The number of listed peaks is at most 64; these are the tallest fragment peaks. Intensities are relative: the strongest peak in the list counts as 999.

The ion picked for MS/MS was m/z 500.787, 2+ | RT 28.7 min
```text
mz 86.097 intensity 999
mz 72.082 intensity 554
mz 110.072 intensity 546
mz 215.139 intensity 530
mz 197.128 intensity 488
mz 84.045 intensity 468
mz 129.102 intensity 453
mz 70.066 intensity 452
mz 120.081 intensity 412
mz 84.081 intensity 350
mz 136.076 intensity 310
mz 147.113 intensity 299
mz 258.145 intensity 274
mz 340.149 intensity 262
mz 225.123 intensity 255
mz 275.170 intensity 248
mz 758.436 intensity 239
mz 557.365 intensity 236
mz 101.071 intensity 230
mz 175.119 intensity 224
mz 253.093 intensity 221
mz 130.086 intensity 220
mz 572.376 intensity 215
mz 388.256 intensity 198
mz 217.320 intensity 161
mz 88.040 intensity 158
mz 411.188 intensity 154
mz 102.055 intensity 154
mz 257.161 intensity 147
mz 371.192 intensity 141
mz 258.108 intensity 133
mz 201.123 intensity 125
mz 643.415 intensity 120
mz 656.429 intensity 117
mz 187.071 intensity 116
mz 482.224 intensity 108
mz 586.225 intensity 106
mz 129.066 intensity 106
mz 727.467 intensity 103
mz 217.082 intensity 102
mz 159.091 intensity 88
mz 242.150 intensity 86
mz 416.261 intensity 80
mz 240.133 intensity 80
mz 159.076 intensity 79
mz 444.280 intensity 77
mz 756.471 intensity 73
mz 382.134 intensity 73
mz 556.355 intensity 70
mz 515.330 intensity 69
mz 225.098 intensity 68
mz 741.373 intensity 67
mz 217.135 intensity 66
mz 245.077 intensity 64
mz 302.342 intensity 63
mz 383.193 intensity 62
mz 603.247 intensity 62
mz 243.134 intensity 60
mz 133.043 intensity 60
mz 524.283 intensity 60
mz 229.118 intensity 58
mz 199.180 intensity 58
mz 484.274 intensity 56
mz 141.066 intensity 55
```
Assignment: ELDAALIQK
Estimated confidence: good, 90%
Other possibilities: LEQLEQLK - speculative, 5%
More than one sequence is compatible with the scan.
Modified residues: none
Theoretical neutral mass: 999.5601 Da
Observed mass: 999.559 Da
Fragment annotation under the best match: immonium L/I = 86.097; a2+ = 215.139; immonium E-H2O = 84.045; y1-H2O+ = 129.102; immonium K-NH3 = 84.081; y1+ = 147.113; y2-NH3+ = 258.145; b3-H2O+ = 340.149; b2-H2O+ = 225.123; y2+ = 275.170; y7+ = 758.436; immonium Q = 101.071; y1-NH3+ = 130.086; y5+ = 572.376; y3+ = 388.256; immonium D = 88.040; b4-H2O+ = 411.188; a1+ = 102.055; y2-H2O+ = 257.161; int. LDAA = 371.192; int. DAA = 258.108; y6+ = 643.415; b5-H2O+ = 482.224; b2+ = 243.134

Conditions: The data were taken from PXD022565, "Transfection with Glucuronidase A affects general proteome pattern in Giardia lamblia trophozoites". Derived from Giardia duodenalis assemblage B. Sample conditions: strain: WBC6; material: trophozoites; genotype: wild type (untransfected); medium: modified TYI-S-33. Proteolysis was carried out with trypsin. Mass spectrometer: Q Exactive HF. Fragmentation method: HCD.